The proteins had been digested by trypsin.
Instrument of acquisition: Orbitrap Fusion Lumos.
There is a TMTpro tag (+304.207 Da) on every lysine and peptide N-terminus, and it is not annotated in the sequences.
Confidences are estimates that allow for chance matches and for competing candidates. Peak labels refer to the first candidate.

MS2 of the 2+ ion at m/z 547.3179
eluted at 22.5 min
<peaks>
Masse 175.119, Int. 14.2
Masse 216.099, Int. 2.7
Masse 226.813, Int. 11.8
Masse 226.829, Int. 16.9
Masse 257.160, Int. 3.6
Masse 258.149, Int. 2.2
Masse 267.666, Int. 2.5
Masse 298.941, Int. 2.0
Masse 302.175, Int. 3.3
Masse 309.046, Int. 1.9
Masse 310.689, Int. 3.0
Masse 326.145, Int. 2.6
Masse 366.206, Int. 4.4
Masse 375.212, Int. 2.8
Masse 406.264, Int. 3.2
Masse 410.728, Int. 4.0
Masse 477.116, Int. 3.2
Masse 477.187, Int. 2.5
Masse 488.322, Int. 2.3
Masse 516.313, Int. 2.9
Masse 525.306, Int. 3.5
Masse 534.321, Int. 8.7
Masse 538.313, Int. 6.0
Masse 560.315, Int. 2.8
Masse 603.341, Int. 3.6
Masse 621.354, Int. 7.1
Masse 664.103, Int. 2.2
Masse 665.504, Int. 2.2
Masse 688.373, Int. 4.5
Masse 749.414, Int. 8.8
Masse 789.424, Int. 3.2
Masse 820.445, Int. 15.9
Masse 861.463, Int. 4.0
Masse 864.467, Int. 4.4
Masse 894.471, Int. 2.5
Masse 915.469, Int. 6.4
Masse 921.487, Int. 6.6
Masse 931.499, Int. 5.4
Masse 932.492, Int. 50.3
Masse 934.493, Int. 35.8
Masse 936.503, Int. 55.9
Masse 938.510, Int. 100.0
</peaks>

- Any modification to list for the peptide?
  No, nothing to report.

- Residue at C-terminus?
  Arginine (R).

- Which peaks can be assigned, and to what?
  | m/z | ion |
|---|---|
| 175.12 | y1 +R |
| 560.32 | y5 |
| 688.37 | y6 +Q |
| 406.26 | b1 +T |
| 534.32 | b2 +Q |
| 621.35 | b3 +S |
| 749.41 | b4 +Q |
| 820.45 | b5 +A |
| 257.16 | y2-NH3 |
| 516.31 | b2-H2O |
| 603.34 | b3-H2O |
| 538.31 | prec-H2O++ |

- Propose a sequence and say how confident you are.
  TQSQAVR
Est. probability: 99%

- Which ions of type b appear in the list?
  b1, b2, b3, b4 and b5.

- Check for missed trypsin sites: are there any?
  The peptide contains none.

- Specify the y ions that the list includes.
  y1, y5 and y6.